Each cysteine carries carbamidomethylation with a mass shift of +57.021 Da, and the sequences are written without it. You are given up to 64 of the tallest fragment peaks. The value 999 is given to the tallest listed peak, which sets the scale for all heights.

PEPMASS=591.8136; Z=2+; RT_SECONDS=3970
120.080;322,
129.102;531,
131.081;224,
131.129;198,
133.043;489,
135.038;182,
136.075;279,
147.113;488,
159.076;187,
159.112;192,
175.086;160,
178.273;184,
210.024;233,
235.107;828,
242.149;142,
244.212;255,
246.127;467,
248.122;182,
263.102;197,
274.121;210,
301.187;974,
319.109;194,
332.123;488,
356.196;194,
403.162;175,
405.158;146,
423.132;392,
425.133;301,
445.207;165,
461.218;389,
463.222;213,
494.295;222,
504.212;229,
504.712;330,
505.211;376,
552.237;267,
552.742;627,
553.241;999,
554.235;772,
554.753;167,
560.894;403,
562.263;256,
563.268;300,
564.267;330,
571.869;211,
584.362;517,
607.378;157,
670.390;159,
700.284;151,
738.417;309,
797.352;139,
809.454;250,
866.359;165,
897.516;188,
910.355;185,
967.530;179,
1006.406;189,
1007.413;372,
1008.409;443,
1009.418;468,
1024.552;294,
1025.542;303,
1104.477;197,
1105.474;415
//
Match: GTGGTAMLSFLK
Match confidence: 0.90
Mods: none
Elemental formula: C52H87N13O16S
Precursor error: +1.0 ppm
Matched intensity: 17%
Cleavages seen: 7 of 11
Protein match: Indoleamine 2,3-dioxygenase 2 (Ido2, Q8R0V5)
Position in protein: 379-390
Neutral mass: 1181.613 Da
Order taken from the database: G1-T2, G4-T5, S9-L11
What each peak is: 120.080 -> immonium F; 129.102 -> y1-H2O; 131.081 -> a2; 147.113 -> y1; 159.076 -> b2; 445.207 -> b6; 494.295 -> y4; 607.378 -> y5; 738.417 -> y6; 809.454 -> y7; 967.530 -> y9; 1024.552 -> y10

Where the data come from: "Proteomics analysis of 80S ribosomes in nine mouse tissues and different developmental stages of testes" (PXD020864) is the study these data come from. Sample from Mus musculus. Sample conditions: material: liver; time: adult; extract: 80S ribosome (monosome) proteins. Proteins were digested with trypsin. Mass spectrometer: Orbitrap Fusion Lumos. Fragmentation method: HCD.